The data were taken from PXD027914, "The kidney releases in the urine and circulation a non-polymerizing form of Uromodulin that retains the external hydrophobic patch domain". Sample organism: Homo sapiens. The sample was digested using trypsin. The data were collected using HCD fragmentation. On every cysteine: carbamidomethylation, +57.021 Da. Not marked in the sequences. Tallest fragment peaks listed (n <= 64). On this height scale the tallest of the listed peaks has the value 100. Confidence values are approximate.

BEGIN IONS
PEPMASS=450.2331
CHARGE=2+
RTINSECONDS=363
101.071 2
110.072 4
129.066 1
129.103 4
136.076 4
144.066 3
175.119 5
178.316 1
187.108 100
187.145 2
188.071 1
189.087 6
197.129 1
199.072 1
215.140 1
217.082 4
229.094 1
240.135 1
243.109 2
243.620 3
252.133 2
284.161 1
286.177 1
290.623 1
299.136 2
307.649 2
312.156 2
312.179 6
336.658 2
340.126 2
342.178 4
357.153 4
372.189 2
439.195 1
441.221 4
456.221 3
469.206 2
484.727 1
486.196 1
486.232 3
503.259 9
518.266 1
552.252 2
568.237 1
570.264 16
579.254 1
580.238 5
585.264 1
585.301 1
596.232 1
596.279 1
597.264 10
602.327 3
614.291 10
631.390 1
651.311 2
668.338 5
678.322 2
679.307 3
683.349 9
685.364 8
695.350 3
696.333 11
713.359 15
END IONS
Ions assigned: y2 +PA (187.11), y3 +V (286.18), b3 +KEN (372.19), b4 +N (486.23), b4^2 (243.62), b5 +Q (614.29), b5^2 (307.65), b6 +V (713.36), b2-H2O (240.14), b4-NH3 (469.21), b5-H2O (596.28), b5-NH3 (597.26), b5-NH3^2 (299.14), b6-H2O (695.35), b6-NH3 (696.33), a6 (685.36), internal VP (197.13), internal NN (229.09), internal NQ (243.11), internal NQV (342.18), internal NNQ (357.15), internal NNQV (456.22), internal ENNQ (486.20), Imm-Q (101.07)
Best candidate: KENNQVPA
Certainty: very likely, 90%
Mods: none
Molecular formula: C37H62N12O14
Mass error: +0.9 ppm
Taxon: Homo sapiens
Specificity: one end was not made by the enzyme
Stretches of unproven order: K1-N3, P7-A8